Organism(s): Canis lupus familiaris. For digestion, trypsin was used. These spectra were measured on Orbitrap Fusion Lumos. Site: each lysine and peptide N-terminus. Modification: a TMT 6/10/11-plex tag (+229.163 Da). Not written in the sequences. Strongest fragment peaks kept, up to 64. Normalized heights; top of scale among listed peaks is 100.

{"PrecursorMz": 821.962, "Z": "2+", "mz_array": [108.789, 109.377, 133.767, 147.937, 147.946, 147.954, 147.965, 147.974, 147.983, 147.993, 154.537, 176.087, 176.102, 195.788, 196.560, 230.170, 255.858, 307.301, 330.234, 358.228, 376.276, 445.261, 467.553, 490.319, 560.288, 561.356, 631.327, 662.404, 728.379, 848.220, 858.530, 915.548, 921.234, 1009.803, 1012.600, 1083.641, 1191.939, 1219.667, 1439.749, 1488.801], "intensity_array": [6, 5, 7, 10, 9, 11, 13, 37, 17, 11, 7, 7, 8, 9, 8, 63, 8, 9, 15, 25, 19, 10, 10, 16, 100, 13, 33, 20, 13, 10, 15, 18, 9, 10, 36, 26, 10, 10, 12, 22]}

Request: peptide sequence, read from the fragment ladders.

Precursor neutral mass is 1641.909 Da (m/z 821.962, charge state 2+).

y-ion series, C-terminus onward, starting at 19.018 (water plus a proton):
y1 376.276: +357.258 = K(+229.16)
y2 490.319: +114.043 = N
y3 561.356: +71.037 = A
y4 662.404: +101.048 = T
y6 858.530: +196.126 = a gap (could be P + V, in either order)
y7 915.548: +57.018 = G
y8 1012.600: +97.052 = P
y9 1083.641: +71.041 = A
From the last y ion to the whole peptide (MH+): 559.28 = a gap (residues unknown)

b fragments, read from the N-terminus, starting with one proton (1.007):
b1 358.228: +357.221 = Q with the terminal +229.16
b2 445.261: +87.033 = S
b3 560.288: +115.027 = D
b4 631.327: +71.039 = A
b5 728.379: +97.052 = P

Combined: QSDAPG[gap 196.126]TANK. These steps give only the mass of each gap.

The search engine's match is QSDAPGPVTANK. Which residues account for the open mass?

PV accounts for the 196.126 gap (calc. 196.121).
Whole peptide: calculated 1641.909 Da, measured 1641.909.

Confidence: high
Fragment matches: 230.170 tag ion; 330.234 a1+; 358.228 b1+; 376.276 y1+; 445.261 b2+; 490.319 y2+; 560.288 b3+; 561.356 y3+; 631.327 b4+; 662.404 y4+; 728.379 b5+; 858.530 y6+; 915.548 y7+; 1012.600 y8+; 1083.641 y9+